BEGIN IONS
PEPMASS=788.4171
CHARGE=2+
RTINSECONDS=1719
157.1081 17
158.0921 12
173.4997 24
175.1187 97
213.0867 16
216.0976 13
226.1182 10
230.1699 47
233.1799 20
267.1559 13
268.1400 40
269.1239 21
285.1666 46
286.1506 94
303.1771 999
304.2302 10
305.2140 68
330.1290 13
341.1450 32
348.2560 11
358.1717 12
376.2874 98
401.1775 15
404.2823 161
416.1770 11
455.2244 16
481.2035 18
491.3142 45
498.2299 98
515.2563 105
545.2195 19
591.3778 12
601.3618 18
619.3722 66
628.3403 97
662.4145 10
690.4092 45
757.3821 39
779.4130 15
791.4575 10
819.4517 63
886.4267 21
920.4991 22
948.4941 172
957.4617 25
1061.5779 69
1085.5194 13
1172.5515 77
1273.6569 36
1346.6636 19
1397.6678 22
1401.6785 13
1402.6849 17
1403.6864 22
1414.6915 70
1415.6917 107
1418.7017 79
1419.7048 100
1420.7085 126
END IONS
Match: [TMTpro]-VSQAEEIPDQR (prob. 0.99)
Molecular formula: C60[13C]7H111N17[15N]2O24
Calculated monoisotopic mass: 1574.8225 Da
Share of listed intensity explained: 77%
Backbone bonds with an ion: 9 of 10
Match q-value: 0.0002
Precursor neutral mass: 1574.820 Da
Peak assignments: 303.18 = y2, 948.49 = b6, 404.28 = b1, 515.26 = y4, 376.29 = a1, 498.23 = y4-NH3, 175.12 = y1, 628.34 = y5, 286.15 = y2-NH3, 1172.55 = y10, 1061.58 = b7, 305.21 = whole tag, 619.37 = b3, 819.45 = b5, 285.17 = y2-H2O, 690.41 = b4, 491.31 = b2, 757.38 = y6, 1273.66 = b9, 341.15 = internal PDQ, 957.46 = y8, 920.50 = a6, 886.43 = y7, 601.36 = b3-H2O, 157.11 = y1-H2O, 213.09 = internal PD, 401.18 = y3-NH3, 779.41 = precursor-H2O++, 216.10 = internal SQ, 1085.52 = y9, 330.13 = internal AEE, 158.09 = y1-NH3, 591.38 = a3, 416.18 = internal SQAE, 662.41 = a4, 791.46 = a5

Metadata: The sample was sourced from Rattus norvegicus. Experimental condition: material: whole brain. The sample was digested using trypsin. The spectra come from Orbitrap Fusion, and fragmentation was by HCD.